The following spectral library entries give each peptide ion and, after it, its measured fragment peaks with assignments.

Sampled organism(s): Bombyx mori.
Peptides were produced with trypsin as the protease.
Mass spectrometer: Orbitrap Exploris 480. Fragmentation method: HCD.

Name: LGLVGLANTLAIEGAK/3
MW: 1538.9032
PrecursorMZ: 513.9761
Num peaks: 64
157.133 12 internal-LA-CO
169.135 5
171.077 5
171.113 29 b2
175.120 6
185.129 8 internal-LA
185.165 13
186.088 8 internal-AN
187.145 13
197.129 8
198.088 5 internal-NT-H2O
216.099 5 internal-NT
218.151 5 y2
225.161 5
228.135 6
228.296 6
232.171 4
239.176 6
241.192 5
242.152 9 internal-GLA
243.135 6 internal-IE
270.181 15 internal-GLV
275.172 30 y3
284.198 25 b3
287.137 4 internal-ANT
300.157 4 internal-IEG
311.174 5
327.202 9 internal-GLVG
338.247 6
341.218 6 internal-VGLA
355.197 4
355.273 8 a4
371.192 6 internal-AIEG
383.266 8 b4
386.205 14 y4-H2O
404.215 29 y4
412.297 5
440.287 7 b5
442.233 5
449.754 6 y9-H2O++
454.304 5
457.243 5
485.273 6 y10-H2O++
511.322 5
517.298 33 y5
525.372 8
553.378 5 b6
588.336 100 y6
647.351 7
648.361 7
701.420 34 y7
738.451 4 b8
759.431 7
802.473 13 y8
821.489 6 b9-H2O
822.482 5 b9-NH3
898.503 11 y9-H2O
899.493 8 y9-NH3
916.512 10 y9
969.533 10 y10-H2O
970.528 10 y10-NH3
987.553 8 y10
1139.648 4 y12-H2O
1157.643 5
Match probability: 0.99

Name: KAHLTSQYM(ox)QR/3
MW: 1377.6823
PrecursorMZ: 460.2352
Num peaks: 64
145.097 44
147.113 53
171.076 13
173.092 32
175.119 100 y1
183.112 12 b2-NH3
185.165 29
187.144 12
199.180 14
201.124 28
202.083 24
209.104 37
215.113 13
215.139 13
223.156 29
229.118 16
230.078 14
232.140 33
234.146 47
247.107 12
251.150 35
258.145 19
258.651 19
260.197 17
267.166 17 b5-H2O++
267.657 17 b5-NH3++
274.188 17
276.162 19
286.151 19 y2-NH3
303.178 43 y2
307.141 13 y4++
310.680 14 b6-H2O++
319.190 22 b3-H2O
320.171 25 b3-NH3
322.188 18 internal-AHL
328.197 14
337.199 42 b3
350.183 14
374.174 27
386.215 47 y3-CH4SO
402.241 12
402.298 57
409.690 22
442.283 23
443.230 13
448.235 13
450.212 47 y3
450.282 17 b4
516.275 13
549.280 73 y4-CH4SO
562.285 15
613.276 53 y4
620.258 21
638.356 14 b6
660.315 33
676.299 17
677.332 23 y5-CH4SO
691.329 23
724.302 24 y5-NH3
747.339 53
764.373 30 y6-CH4SO
766.416 14 b7
806.356 86
828.369 16 y6
Match probability: 0.99

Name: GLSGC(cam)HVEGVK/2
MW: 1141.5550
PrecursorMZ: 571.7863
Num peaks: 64
129.103 28 y1-H2O
130.087 28 y1-NH3
133.043 6 immonium C(cam)
136.076 6
138.055 2
143.118 100 a2
145.061 2 internal-SG
147.113 45 y1
162.088 3
171.077 2
171.113 27 b2
175.120 4
209.105 2
235.144 4
237.135 3 internal-HV
240.135 3 b3-H2O
244.166 3
246.182 4 y2
258.145 5 b3
263.140 4
297.156 2 b4-H2O
303.204 13 y3
310.177 6
334.691 3 y6++
355.118 3 internal-GC(cam)H
370.136 2
414.158 3
414.235 4 y4-H2O
414.706 6 y7++
432.246 13 y4
442.151 7 internal-SGC(cam)H
443.217 11 y8++
454.186 3 internal-GC(cam)HV
473.241 2
477.728 4 y9-H2O++
486.733 37 y9++
508.258 3
513.224 5
522.268 3
531.315 12 y5
541.219 11
543.274 4 y10++
554.267 4
562.780 4 parent-H2O++
583.231 4
584.260 4 a6
612.257 6 b6
640.249 2
668.374 19 y6
670.262 10
683.329 6 a7
711.326 8 b7
727.284 11
739.321 5
798.357 5
826.353 14
828.405 9 y7
840.371 5 b8
885.427 20 y8
897.391 11 b9
954.449 3 y9-H2O
968.464 4 a10
972.460 48 y9
996.458 7 b10
Match probability: 0.99